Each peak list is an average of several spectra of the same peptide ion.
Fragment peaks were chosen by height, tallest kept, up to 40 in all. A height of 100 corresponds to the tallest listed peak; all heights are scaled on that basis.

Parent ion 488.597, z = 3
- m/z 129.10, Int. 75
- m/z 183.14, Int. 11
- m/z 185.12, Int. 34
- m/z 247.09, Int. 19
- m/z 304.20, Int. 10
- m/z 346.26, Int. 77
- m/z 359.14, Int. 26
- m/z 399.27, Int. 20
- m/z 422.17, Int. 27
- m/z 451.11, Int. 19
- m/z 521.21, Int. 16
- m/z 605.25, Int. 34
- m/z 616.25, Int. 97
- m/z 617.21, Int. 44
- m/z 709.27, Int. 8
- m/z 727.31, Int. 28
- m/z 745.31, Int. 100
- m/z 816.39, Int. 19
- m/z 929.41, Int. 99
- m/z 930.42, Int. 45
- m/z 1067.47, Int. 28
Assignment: LFHHALEESRPK
Probability correct: 0.90
Theoretical neutral mass: 1462.7681 Da
Matched intensity: 61%
Cleavages seen: 4 of 11
Peak identities: y6 745.31, y8 929.41, y5 616.25, y1-H2O 129.10, y8 M+1 930.42, y5 M+1 617.21, y6-H2O 727.31, y11(3+) 451.11

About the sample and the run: The sample comes from Zea mays. Fragmentation mode: HCD. Low-resolution MS/MS; allow 0.5 m/z on fragment masses.